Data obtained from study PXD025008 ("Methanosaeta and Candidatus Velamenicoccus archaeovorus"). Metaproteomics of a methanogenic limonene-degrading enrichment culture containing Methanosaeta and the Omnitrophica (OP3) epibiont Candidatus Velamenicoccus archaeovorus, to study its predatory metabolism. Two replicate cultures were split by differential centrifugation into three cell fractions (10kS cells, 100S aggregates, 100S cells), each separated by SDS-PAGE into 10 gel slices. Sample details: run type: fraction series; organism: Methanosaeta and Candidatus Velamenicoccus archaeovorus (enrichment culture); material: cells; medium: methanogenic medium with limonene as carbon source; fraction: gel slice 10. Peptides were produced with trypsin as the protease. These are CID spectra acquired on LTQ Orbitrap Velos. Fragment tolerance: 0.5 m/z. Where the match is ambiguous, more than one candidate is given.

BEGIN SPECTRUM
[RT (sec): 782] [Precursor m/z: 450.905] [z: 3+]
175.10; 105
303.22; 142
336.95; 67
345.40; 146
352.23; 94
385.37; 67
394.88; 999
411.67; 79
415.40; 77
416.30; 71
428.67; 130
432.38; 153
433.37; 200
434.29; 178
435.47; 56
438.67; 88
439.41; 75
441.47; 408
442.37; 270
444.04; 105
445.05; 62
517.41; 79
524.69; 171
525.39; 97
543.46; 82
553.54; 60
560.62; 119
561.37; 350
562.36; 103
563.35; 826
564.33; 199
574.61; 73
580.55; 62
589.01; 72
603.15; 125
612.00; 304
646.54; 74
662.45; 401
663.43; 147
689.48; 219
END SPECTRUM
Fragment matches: 394.88 [y7²⁺] | 563.35 [b4] | 662.45 [b5] | 561.37 [y5] | 689.48 [y6] | 564.33 [b4 isotope] | 524.69 [b8²⁺] | 432.38 [y4] | 663.43 [b5 isotope] | 345.40 [y6²⁺] | 303.22 [y3 or b2-NH3] | 603.15 [b10²⁺] | 562.36 [y5 isotope] | 574.61 [b9²⁺] | 589.01 [y10-H2O²⁺]
Rank 1: RYNEVKEEVGK
Chance of being right: 99%
Elemental formula: C58H95N17O20; Bonds covered: 7 of 10; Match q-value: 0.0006; Measured neutral mass: 1349.693 Da; Stretches of unproven order: R1-E4